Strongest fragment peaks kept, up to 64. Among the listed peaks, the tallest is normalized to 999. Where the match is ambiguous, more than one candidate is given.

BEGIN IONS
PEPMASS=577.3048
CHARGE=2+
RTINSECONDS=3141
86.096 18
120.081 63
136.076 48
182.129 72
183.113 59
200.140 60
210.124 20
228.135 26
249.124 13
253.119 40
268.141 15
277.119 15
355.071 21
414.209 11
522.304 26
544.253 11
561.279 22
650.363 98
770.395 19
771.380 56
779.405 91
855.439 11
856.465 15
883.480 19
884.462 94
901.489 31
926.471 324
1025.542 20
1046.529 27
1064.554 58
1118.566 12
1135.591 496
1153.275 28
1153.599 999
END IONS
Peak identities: 253.119 y2 +YA, 522.304 y4 +RI, 650.363 y5 +Q, 779.405 y6 +E, 926.471 y7 +F, 1025.542 y8 +V, 228.135 b2 +QV, 901.489 b7, 1064.554 b8 +Y, 210.124 b2-H2O, 770.395 b6-H2O, 771.380 b6-NH3, 883.480 b7-H2O, 884.462 b7-NH3, 200.140 a2, 1153.599 parent, 414.209 internal-EQR, 561.279 internal-FEQR, 86.096 L/I immonium, 120.081 F immonium, 136.076 Y immonium
Peptide candidates:
#1 QVFEQRIYA (very strong)
Molecular formula: C53H80N14O15; Theoretical neutral mass: 1152.5928 Da; Precursor mass error: +2.0 ppm; Share of listed intensity explained: 73%; Species: Homo sapiens; Residues whose order the peaks leave open: R6-I7

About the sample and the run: Taxon: Homo sapiens. No protease step here; the peptides were measured undigested. The mass spectrometer used for acquisition was Orbitrap Fusion.